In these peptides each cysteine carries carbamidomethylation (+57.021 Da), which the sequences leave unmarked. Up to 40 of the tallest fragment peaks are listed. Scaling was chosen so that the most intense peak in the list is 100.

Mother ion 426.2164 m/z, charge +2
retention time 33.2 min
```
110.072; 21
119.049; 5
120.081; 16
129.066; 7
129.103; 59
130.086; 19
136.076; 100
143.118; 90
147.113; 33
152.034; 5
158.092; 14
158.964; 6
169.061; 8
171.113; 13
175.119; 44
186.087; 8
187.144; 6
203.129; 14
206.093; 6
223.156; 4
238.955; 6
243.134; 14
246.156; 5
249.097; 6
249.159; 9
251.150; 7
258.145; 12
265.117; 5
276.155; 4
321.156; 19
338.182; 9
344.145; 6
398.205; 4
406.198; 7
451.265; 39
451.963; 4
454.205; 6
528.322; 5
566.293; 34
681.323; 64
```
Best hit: AVDDLYR, very strong
Modifications: none | Monoisotopic mass: 850.4185 Da | Error: -0.3 ppm | Share of listed intensity explained: 59% | Bonds covered: 5 of 6 | Source protein: DNA 3'-5' helicase (TPHV1_170062, A0A0B7GXG4) | Order not fixed by the main ion series: A1-V2
Peaks accounted for:
136.076 → imm Y
143.118 → a2
158.092 → y1-17
171.113 → b2
175.119 → y1
258.145 → a3
321.156 → y2-17
338.182 → y2
344.145 → internal-DDL
451.265 → y3
566.293 → y4
681.323 → y5

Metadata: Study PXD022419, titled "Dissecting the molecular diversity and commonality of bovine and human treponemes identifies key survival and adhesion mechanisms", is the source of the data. The sample: material: cell pellet. Proteins were digested with trypsin. Measured on Q Exactive.